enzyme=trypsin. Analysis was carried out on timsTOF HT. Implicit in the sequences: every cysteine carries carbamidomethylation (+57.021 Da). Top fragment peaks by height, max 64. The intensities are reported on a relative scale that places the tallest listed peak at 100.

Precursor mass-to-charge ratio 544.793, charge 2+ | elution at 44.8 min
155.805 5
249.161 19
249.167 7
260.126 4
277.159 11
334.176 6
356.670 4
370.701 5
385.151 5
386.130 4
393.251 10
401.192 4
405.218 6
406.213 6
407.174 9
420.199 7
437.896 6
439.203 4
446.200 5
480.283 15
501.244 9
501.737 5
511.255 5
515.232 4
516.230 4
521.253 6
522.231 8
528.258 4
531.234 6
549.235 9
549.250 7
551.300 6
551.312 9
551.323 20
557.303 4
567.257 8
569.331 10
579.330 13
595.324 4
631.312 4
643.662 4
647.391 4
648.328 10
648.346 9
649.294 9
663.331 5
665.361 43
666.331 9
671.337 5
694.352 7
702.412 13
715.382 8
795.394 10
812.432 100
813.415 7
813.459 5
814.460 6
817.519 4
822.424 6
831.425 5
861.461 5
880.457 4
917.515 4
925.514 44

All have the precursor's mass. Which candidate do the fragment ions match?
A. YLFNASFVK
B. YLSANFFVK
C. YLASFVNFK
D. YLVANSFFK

Option A, YLFNASFVK.

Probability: 0.99
Peak identities: 393.251 [y3]; 480.283 [y4]; 551.323 [y5]; 665.361 [y6]; 812.432 [y7]; 925.514 [y8]; 277.159 [b2]; 648.328 [y6-NH3]; 795.394 [y7-NH3]; 406.213 [b3-H2O]; 249.161 [a2]; 334.176 [SFV internal]; 405.218 [ASFV internal]